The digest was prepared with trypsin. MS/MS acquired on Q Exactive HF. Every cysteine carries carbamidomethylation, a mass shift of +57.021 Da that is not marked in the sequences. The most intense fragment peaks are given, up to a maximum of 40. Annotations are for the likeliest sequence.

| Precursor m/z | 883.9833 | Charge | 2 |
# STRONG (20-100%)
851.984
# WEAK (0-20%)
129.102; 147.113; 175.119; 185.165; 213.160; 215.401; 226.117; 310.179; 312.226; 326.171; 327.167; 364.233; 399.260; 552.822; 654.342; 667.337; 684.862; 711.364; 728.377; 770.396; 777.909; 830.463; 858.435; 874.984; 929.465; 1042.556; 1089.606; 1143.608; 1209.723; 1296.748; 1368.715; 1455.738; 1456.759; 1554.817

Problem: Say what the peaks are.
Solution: y1 at 147.11 | y5 at 654.34 | y6 at 711.36 | y7 at 858.44 | y8 at 929.47 | y9 at 1042.56 | y10 at 1143.61 | y12 at 1368.72 | y12^2 at 684.86 | y13 at 1455.74 | y13^2 at 728.38 | y14 at 1554.82 | y14^2 at 777.91 | b2 at 213.16 | b3 at 312.23 | b4 at 399.26 | y1-H2O at 129.10 | a2 at 185.17 | precursor-H2O^2 at 874.98 | internal-PQ at 226.12 | internal-PQT at 327.17

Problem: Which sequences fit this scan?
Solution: VIVSPQTLAFGSKYEK
Assignment confidence: 0.90

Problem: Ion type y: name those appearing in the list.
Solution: y1, y5, y6, y7, y8, y9, y10, y12, y13 and y14.

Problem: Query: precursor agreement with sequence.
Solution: Calculation gives m/z 883.9880, hence an error of -5.3 ppm.

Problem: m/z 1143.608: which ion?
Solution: Ion y10 is the peak at m/z 1143.608: the last 10 residues (TLAFGSKYEK), charge 1+.